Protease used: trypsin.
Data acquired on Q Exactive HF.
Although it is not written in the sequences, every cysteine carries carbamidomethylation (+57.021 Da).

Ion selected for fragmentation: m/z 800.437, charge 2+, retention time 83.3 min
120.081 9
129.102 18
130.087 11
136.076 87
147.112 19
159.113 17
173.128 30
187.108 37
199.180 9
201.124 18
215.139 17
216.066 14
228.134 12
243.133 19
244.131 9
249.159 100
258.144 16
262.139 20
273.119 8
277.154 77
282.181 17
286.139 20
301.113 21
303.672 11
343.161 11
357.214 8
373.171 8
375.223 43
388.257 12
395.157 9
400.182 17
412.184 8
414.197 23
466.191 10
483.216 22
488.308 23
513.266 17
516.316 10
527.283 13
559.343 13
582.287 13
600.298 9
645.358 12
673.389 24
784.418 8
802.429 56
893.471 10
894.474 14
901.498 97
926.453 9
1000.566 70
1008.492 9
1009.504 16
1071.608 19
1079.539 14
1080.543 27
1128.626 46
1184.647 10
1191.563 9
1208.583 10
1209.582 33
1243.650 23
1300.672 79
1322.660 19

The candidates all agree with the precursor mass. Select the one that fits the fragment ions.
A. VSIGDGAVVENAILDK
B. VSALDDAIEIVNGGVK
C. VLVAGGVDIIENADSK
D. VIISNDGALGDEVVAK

A, i.e. VSIGDGAVVENAILDK.

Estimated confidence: 90%
Matched peaks:
| m/z | ion |
|---|---|
| 129.102 | y1-H2O |
| 130.087 | y1-NH3 |
| 147.112 | y1 |
| 159.113 | a2 |
| 173.128 | SI-CO internal |
| 187.108 | b2 |
| 201.124 | SI internal |
| 228.134 | GAV internal |
| 244.131 | y2-H2O |
| 258.144 | SIG internal |
| 262.139 | y2 |
| 282.181 | b3-H2O |
| 286.139 | IGD internal |
| 301.113 | GDGA internal |
| 343.161 | VEN internal |
| 357.214 | b4 |
| 373.171 | SIGD internal |
| 375.223 | y3 |
| 414.197 | VENA internal |
| 488.308 | y4 |
| 559.343 | y5 |
| 582.287 | b7-H2O |
| 600.298 | b7 |
| 673.389 | y6 |
| 784.418 | y7-H2O |
| 802.429 | y7 |
| 901.498 | y8 |
| 1000.566 | y9 |
| 1071.608 | y10 |
| 1128.626 | y11 |
| 1243.650 | y12 |
| 1300.672 | y13 |